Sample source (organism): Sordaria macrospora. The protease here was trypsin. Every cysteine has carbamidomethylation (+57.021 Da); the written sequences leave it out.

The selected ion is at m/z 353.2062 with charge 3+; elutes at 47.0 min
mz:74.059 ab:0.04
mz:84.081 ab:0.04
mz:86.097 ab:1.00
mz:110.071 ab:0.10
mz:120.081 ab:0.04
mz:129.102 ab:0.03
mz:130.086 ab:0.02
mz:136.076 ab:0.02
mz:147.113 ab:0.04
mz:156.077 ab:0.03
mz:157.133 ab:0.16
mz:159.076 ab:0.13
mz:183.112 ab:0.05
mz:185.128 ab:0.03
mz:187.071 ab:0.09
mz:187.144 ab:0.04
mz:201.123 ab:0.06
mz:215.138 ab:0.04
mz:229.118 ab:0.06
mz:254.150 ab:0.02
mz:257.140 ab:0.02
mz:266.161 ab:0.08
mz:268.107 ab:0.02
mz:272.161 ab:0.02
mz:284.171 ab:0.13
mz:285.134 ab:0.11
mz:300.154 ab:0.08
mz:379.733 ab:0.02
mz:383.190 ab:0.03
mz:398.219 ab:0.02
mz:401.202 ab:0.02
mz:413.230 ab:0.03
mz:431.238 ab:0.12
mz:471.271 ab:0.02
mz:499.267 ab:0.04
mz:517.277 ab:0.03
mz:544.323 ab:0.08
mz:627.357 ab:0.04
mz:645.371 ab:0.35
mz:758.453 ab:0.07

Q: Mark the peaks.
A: y1 +K at 147.113 | y1^2+ at 74.059 | y2 +H at 284.171 | y3 +F at 431.238 | y4 +L at 544.323 | y5 +T at 645.371 | y6 +I at 758.453 | y6^2+ at 379.733 | b2 +LD at 229.118 | b3 +A at 300.154 | y1-H2O at 129.102 | y1-NH3 at 130.086 | y2-H2O at 266.161 | y3-H2O at 413.230 | y5-H2O at 627.357 | a2 at 201.123 | a3 at 272.161 | int AI-CO at 157.133 | int DA-CO at 159.076 | int AI at 185.128 | int DA at 187.071 | int IT-CO at 187.144 | int IT at 215.138 | int FH-CO at 257.140 | int FH at 285.134 | int LFH at 398.219 | int DAIT at 401.202 | int TLFH at 499.267 | imm(K-NH3) at 84.081 | imm(L/I) at 86.097 | imm(H) at 110.071 | imm(F) at 120.081

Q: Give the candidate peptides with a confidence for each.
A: LDAITLFHK, 0.99